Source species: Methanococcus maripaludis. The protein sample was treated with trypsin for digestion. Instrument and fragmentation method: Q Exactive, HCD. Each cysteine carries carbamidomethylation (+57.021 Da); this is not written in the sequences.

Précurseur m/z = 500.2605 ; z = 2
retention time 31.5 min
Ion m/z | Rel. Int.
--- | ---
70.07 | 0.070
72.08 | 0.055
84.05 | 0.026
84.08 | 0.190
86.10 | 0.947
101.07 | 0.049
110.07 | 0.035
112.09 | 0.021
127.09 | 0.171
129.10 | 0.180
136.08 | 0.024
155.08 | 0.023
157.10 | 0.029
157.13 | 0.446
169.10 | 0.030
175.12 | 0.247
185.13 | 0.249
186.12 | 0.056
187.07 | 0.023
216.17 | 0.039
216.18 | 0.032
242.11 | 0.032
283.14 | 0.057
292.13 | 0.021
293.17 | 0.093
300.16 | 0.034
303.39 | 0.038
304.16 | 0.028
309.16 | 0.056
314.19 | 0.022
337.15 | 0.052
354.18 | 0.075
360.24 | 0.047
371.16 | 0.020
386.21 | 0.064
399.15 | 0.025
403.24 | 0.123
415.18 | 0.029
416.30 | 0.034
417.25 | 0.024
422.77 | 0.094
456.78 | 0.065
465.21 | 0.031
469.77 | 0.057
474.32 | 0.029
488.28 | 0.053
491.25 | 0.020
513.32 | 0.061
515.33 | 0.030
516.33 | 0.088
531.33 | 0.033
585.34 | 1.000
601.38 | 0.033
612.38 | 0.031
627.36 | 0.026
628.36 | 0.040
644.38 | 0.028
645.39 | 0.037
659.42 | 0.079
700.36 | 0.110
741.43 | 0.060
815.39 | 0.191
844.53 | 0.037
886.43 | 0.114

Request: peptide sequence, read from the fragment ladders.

Precursor record: m/z 500.2605 | charge 2+ | neutral mass 998.506 Da.

y ladder, starting at 19.018 for water plus a proton, read from the C-terminus:
y1 175.12: +156.10 = R
y2 304.16: +129.04 = E
y3 417.25: +113.09 = L/I
y4 488.28: +71.03 = A
y5 585.34: +97.06 = P
y6 700.36: +115.02 = D
y7 815.39: +115.03 = D
y8 886.43: +71.04 = A
Spacing between the final y ion and MH+: 113.08 = L/I

From a start of one proton (1.007), the b ions read from the N-terminal end:
b2 185.13: +184.12 = tentatively A + L/I, order unknown
b3 300.16: +115.03 = D
b4 415.18: +115.02 = D

This spectrum was matched to LADDPAIER, which has a computed mass of 998.503 Da. The masses do not tell L from I, so that choice is not read from the ladders.

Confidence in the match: 99%
Peak identities: imm(P) at 70.07 | imm(E-H2O) at 84.05 | imm(L/I) at 86.10 | imm(R-NH3) at 112.09 | a2 at 157.13 | PA internal at 169.10 | y1 at 175.12 | b2 at 185.13 | AD internal at 187.07 | y5²⁺ at 293.17 | b3 at 300.16 | y2 at 304.16 | ADDP internal at 399.15 | b4 at 415.18 | y3 at 417.25 | y4 at 488.28 | p-H2O²⁺ at 491.25 | y5 at 585.34 | y6 at 700.36 | y7 at 815.39 | y8 at 886.43